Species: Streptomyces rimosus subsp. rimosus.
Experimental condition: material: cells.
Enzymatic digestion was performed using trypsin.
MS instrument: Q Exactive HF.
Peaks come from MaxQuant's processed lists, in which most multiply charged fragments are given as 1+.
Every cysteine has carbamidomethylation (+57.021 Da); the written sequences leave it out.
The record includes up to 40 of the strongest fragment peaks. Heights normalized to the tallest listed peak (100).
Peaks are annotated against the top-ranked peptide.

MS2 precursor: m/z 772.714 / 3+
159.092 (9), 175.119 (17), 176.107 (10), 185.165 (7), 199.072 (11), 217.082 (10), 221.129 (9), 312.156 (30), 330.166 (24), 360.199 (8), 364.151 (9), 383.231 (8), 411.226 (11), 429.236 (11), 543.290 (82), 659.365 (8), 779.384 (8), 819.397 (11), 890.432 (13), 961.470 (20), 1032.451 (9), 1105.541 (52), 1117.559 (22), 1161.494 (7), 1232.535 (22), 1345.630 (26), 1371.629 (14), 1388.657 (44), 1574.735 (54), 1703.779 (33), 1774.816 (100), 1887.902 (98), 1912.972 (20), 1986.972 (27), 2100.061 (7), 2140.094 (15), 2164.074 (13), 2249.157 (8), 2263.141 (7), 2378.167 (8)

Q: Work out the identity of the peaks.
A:
y1 +R	175.119
y5	543.290
y10	1105.541
y13 +PAD	1388.657
y14 +W	1574.735
y15 +E	1703.779
y16 +A	1774.816
y17 +I	1887.902
y18 +V	1986.972
y19 +L	2100.061
b2 +ES	217.082
b3 +L	330.166
b4 +V	429.236
y13-NH3	1371.629
b2-H2O	199.072
b3-H2O	312.156
b4-H2O	411.226
imm(W)	159.092

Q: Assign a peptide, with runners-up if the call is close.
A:
#1 ESLVIAEWPADSGFRDPAAER [high]

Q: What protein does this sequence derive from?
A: Valine--tRNA ligase (valS, A0ABY3Z8G7), residues 714 to 734.